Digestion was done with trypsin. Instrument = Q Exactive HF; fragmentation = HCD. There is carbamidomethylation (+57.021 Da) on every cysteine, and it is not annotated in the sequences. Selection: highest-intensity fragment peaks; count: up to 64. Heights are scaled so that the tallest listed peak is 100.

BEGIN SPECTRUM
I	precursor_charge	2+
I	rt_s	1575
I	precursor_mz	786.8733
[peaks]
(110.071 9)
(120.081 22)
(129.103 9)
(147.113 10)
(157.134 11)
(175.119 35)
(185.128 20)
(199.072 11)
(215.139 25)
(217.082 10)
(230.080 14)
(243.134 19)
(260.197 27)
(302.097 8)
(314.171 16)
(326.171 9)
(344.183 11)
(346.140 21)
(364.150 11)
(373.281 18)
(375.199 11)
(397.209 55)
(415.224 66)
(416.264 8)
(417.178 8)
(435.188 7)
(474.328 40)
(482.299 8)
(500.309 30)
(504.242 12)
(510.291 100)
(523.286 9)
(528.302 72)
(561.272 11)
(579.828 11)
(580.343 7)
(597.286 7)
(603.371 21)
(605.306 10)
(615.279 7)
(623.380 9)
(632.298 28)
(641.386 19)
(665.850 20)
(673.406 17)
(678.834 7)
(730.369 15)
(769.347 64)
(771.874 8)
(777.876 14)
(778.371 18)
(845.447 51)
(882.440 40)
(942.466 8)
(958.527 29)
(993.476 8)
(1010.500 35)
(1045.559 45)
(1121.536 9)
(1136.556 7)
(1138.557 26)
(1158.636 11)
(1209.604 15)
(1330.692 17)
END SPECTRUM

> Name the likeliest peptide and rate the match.
ESFAQQLHQEAER
Probability correct: 99%
Other contenders: none

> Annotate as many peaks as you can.
H immonium 110.07 | F immonium 120.08 | y1 175.12 | b2-H2O 199.07 | b2 217.08 | b3-H2O 346.14 | b3 364.15 | y3 375.20 | b4-H2O 417.18 | b4 435.19 | y4 504.24 | y9-NH3 2+ 561.27 | y10 2+ 605.31 | y5-NH3 615.28 | y5 632.30 | y11 2+ 678.83 | y6 769.35 | precursor-H2O 2+ 777.88 | precursor-H2O 2+ iso1 778.37 | y7 882.44 | y8-NH3 993.48 | y8 1010.50 | y9-NH3 1121.54 | y9 1138.56 | y10 1209.60

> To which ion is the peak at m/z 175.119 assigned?
Ion y1 is the peak at m/z 175.119: the last residue (R), charge 1+.